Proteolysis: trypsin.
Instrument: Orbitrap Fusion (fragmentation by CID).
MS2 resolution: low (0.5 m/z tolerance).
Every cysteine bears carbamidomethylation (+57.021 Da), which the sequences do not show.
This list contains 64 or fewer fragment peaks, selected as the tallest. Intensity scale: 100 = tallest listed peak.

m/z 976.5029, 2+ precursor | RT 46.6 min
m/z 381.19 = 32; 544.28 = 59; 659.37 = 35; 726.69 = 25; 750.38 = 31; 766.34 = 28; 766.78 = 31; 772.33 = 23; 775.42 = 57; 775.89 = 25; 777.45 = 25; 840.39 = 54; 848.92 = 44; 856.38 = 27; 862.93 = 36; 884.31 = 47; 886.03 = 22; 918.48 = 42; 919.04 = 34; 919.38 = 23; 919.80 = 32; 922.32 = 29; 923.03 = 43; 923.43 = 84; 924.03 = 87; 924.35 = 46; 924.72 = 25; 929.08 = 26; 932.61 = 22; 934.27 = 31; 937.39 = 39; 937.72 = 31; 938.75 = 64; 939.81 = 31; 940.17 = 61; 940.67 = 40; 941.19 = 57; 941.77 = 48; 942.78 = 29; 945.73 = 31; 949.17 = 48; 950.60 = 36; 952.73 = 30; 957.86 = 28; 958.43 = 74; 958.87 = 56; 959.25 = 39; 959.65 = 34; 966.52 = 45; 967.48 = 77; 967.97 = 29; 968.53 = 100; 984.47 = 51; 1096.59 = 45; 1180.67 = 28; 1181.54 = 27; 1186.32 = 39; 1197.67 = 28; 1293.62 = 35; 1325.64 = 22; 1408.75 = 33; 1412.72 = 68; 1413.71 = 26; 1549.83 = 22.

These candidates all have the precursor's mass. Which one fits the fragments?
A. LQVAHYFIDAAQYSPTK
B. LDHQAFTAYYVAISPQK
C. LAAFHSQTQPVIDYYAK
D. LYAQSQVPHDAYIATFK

C fits best. Matched b and y ions: 3 for A, 3 for B, 19 for C and 1 for D.

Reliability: secure, 99%
Peaks accounted for: 381.19 y3+, 544.28 y4+, 659.37 y5+, 766.34 y13-H2O++, 772.33 y6+, 775.42 y13++, 777.45 b14-H2O++, 848.92 y14++, 856.38 b8+, 966.52 b9-H2O+, 967.48 p-H2O++, 968.53 y8+, 984.47 b9+, 1096.59 y9+, 1180.67 b11+, 1197.67 y10+, 1293.62 b12+, 1325.64 y11+, 1408.75 b13+, 1412.72 y12+, 1413.71 y12+ iso1, 1549.83 y13+